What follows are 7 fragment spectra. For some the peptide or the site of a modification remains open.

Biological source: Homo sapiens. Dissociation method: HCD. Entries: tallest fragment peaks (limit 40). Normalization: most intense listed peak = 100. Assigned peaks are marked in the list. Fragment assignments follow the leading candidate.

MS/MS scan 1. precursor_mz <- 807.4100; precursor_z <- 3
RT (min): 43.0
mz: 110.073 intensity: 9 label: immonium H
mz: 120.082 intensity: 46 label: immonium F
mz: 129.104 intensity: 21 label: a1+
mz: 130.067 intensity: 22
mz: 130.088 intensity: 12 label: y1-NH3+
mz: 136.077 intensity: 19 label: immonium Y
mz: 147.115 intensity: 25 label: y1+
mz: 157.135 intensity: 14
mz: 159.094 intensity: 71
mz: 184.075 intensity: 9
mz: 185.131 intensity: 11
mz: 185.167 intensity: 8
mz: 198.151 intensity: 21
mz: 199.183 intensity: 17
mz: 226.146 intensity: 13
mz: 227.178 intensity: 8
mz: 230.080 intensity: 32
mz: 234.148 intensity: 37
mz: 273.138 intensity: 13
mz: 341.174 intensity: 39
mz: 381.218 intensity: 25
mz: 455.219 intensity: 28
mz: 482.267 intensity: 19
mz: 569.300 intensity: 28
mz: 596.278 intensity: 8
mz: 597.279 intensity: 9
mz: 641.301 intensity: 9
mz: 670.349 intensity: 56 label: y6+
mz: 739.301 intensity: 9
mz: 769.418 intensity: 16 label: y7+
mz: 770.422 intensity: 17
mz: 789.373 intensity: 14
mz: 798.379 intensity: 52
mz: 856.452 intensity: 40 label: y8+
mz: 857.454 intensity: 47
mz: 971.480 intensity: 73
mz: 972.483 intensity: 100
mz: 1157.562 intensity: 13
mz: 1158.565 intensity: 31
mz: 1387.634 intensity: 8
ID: (carb)-LPSYPHSFPPPTSLSVSNQPPK
Confidence in the match: 0.60
Next best: other 0.40

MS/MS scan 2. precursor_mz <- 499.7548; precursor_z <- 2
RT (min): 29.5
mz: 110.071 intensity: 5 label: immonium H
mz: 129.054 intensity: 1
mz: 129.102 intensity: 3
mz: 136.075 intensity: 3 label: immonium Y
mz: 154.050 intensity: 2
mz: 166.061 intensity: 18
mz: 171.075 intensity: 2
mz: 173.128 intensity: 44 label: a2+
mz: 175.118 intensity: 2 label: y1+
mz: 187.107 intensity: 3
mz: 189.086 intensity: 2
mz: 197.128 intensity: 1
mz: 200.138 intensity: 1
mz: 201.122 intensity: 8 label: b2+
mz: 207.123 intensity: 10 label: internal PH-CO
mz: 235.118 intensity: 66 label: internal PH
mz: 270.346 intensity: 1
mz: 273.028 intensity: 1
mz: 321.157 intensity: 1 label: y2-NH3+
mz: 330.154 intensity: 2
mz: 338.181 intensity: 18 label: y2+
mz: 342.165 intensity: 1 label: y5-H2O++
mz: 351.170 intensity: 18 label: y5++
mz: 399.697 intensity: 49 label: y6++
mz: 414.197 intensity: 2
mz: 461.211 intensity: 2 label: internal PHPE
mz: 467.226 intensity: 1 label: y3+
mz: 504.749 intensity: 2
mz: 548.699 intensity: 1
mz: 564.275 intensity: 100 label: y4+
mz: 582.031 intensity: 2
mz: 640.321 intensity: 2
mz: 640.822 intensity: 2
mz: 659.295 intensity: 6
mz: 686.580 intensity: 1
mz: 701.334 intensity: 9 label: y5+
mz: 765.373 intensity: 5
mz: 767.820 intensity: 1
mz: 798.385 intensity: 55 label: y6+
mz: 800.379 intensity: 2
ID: SIPHPEYR
Confidence in the match: 0.99

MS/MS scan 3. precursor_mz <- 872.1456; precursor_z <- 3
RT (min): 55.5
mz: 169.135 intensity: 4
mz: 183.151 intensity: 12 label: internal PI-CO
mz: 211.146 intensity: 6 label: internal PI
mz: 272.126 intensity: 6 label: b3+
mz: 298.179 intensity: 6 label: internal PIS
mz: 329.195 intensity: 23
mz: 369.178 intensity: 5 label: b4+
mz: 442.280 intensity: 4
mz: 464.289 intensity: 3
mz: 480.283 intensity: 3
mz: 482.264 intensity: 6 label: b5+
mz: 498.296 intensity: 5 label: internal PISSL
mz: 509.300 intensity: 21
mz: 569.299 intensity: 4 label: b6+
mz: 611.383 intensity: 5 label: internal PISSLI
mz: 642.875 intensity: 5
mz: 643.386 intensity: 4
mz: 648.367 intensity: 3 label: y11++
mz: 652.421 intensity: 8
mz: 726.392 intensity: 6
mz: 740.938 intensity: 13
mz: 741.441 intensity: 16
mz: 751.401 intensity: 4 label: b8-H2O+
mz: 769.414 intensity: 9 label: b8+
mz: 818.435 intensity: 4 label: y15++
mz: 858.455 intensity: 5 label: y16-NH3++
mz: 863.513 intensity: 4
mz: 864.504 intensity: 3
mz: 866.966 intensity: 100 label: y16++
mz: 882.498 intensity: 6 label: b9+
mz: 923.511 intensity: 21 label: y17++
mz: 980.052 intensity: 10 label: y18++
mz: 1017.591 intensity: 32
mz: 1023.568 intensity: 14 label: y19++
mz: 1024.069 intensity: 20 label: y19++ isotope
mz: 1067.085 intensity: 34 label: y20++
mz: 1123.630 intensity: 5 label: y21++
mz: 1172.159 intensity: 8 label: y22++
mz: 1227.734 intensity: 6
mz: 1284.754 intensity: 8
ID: VGDPISSLIPGPGETPSQFPPLRPR
Confidence in the match: 0.90

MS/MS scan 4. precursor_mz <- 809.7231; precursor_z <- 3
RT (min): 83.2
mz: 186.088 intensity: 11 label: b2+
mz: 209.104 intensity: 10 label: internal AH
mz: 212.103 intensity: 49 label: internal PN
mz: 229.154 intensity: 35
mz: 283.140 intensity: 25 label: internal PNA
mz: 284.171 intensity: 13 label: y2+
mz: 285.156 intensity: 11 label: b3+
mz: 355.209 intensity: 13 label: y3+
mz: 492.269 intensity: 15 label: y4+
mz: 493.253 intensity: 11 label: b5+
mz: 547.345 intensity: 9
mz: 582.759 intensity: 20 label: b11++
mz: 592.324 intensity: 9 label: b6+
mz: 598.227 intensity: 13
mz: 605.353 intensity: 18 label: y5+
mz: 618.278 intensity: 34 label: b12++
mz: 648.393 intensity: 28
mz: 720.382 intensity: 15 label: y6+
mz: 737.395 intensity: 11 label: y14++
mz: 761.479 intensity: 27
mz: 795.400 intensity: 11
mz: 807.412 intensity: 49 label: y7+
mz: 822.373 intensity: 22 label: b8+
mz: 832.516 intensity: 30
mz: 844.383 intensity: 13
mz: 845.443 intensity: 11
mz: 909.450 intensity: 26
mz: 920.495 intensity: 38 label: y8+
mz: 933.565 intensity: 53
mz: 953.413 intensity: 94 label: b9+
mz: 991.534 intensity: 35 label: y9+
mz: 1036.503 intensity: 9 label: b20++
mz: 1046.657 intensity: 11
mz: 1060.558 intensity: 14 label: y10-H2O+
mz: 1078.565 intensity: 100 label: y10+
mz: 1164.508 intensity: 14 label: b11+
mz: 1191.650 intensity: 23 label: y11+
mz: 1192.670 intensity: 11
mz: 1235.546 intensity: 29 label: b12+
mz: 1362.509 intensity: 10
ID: NAVAHVDDMPNALSALSDLHAHK picked at isotope +1
Confidence in the match: 0.90

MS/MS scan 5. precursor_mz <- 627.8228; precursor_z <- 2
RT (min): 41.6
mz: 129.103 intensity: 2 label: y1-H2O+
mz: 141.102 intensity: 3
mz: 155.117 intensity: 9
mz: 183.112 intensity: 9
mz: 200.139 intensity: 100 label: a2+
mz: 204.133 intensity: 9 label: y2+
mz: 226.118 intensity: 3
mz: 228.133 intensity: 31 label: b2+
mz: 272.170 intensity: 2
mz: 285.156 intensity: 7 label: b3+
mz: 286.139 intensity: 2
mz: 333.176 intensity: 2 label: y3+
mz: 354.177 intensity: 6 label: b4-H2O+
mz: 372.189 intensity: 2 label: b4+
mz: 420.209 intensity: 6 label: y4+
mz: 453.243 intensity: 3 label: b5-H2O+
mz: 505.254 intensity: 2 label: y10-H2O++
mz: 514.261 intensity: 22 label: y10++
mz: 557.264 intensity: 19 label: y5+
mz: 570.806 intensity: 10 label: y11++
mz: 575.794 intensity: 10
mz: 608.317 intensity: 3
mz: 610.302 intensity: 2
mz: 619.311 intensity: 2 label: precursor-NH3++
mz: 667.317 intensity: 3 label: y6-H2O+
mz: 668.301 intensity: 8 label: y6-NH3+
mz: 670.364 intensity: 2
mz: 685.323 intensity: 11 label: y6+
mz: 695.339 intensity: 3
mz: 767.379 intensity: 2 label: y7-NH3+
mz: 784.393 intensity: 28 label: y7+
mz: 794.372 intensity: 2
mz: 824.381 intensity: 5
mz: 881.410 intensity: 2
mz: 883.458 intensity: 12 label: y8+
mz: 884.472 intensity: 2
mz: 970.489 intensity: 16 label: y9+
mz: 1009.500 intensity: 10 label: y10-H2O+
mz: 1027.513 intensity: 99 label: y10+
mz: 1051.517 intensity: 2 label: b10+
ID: NIGSVVQHSEGK
Confidence in the match: 0.99

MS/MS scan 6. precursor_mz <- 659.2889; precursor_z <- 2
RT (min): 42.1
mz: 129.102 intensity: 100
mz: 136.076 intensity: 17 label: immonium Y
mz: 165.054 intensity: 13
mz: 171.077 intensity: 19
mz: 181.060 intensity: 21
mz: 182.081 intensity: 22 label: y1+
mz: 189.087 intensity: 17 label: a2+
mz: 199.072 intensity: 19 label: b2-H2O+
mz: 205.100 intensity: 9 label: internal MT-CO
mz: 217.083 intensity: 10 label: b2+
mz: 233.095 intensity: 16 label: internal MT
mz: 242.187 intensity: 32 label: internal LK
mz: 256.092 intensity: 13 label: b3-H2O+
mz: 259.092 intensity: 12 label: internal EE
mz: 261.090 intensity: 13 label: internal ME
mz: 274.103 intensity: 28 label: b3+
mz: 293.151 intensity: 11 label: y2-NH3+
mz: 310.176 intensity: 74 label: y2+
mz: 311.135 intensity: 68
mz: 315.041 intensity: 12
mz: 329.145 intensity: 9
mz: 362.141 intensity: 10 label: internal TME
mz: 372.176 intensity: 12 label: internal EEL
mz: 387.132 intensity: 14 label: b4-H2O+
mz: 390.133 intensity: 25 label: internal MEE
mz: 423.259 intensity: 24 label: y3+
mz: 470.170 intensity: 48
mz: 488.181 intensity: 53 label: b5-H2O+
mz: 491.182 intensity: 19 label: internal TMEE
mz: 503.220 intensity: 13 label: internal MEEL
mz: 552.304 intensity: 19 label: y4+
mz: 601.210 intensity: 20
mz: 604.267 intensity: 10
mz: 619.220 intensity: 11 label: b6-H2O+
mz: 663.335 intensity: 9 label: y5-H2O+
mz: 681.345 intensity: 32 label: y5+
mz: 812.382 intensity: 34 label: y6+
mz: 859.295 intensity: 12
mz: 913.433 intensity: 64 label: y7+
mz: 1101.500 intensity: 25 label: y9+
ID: ESGMTMEELKY
Confidence in the match: 0.99

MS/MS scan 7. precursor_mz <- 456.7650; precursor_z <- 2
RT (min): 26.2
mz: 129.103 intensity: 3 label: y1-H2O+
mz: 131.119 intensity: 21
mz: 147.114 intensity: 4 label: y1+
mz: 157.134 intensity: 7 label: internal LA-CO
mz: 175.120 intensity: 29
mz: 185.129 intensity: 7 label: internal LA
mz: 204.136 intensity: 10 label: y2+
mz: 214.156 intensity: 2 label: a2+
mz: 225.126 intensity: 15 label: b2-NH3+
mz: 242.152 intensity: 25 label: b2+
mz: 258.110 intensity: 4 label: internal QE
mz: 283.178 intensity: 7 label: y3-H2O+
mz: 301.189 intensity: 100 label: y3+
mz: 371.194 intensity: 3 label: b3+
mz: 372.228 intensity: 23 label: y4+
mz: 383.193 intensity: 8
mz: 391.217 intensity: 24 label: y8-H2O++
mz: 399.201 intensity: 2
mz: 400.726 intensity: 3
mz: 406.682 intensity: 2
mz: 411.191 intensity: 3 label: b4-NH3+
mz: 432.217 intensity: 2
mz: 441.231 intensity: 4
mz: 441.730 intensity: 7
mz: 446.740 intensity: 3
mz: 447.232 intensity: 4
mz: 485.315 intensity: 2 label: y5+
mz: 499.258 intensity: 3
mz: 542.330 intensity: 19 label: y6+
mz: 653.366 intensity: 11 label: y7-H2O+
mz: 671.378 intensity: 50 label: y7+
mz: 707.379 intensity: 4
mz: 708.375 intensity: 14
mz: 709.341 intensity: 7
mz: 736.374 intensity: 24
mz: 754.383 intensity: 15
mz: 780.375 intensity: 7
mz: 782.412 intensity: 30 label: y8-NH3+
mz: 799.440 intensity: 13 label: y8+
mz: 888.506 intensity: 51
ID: IQEGLAPGK
Confidence in the match: 0.99